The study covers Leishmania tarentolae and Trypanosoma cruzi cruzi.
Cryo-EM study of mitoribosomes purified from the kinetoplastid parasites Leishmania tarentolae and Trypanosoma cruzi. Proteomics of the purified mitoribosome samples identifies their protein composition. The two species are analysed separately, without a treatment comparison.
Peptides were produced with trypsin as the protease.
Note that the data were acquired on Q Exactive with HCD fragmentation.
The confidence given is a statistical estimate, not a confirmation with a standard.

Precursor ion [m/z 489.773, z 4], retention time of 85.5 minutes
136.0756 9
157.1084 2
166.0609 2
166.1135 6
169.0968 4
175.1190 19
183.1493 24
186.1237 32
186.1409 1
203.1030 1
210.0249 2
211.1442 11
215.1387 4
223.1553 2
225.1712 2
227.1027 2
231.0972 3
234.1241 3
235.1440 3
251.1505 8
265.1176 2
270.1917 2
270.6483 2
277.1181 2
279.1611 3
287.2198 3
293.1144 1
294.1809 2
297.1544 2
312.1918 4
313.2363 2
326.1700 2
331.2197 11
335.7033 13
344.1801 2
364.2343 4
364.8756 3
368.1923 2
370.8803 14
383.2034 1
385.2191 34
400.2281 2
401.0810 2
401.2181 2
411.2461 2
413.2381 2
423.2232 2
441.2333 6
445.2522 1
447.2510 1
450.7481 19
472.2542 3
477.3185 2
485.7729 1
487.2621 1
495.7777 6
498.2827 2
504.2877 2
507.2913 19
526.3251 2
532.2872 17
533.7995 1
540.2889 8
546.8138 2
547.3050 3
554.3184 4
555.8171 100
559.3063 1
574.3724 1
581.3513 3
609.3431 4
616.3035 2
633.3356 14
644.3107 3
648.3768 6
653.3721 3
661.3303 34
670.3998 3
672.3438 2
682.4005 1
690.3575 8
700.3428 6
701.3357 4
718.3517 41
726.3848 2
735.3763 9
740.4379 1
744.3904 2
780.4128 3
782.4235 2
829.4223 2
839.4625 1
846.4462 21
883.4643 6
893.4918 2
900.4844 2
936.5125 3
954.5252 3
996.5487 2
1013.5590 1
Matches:
1. RLDFEGKPLTELPERR (very strong)
Calculated monoisotopic mass: 1955.0589 Da; Share of listed intensity explained: 80%; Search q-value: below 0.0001; Neutral mass: 1955.063 Da; Order not fixed by the main ion series: R1-L2, P13-E14
Fragment assignments: 175.1190 is y1 | 331.2197 is y2 | 166.1135 is y2^2 | 279.1611 is y4^2 | 670.3998 is y5 | 335.7033 is y5^2 | 400.2281 is y6^2 | 900.4844 is y7 | 450.7481 is y7^2 | 507.2913 is y8^2 | 555.8171 is y9^2 | 370.8803 is y9^3 | 648.3768 is y11^2 | 270.1917 is b2 | 385.2191 is b3 | 532.2872 is b4 | 661.3303 is b5 | 718.3517 is b6 | 846.4462 is b7 | 472.2542 is b8^2 | 157.1084 is y1-H2O | 540.2889 is y4-NH3 | 270.6483 is y4-NH3^2 | 653.3721 is y5-NH3 | 883.4643 is y7-NH3 | 996.5487 is y8-NH3 | 498.2827 is y8-H2O^2 | 546.8138 is y9-H2O^2 | 547.3050 is y9-NH3^2 | 368.1923 is b3-NH3 | 700.3428 is b6-H2O | 829.4223 is b7-NH3 | 633.3356 is a5 | 690.3575 is a6 | 183.1493 is internal-PL-CO | 186.1237 is internal-GK | 203.1030 is internal-TE-CO | 211.1442 is internal-PL | 215.1387 is internal-LT | 227.1027 is internal-PE | 231.0972 is internal-TE | 277.1181 is internal-FE | 294.1809 is internal-PLT-H2O | 312.1918 is internal-PLT | 326.1700 is internal-LTE-H2O | 344.1801 is internal-LTE | 383.2034 is internal-PER | 441.2333 is internal-PLTE | 554.3184 is internal-PLTEL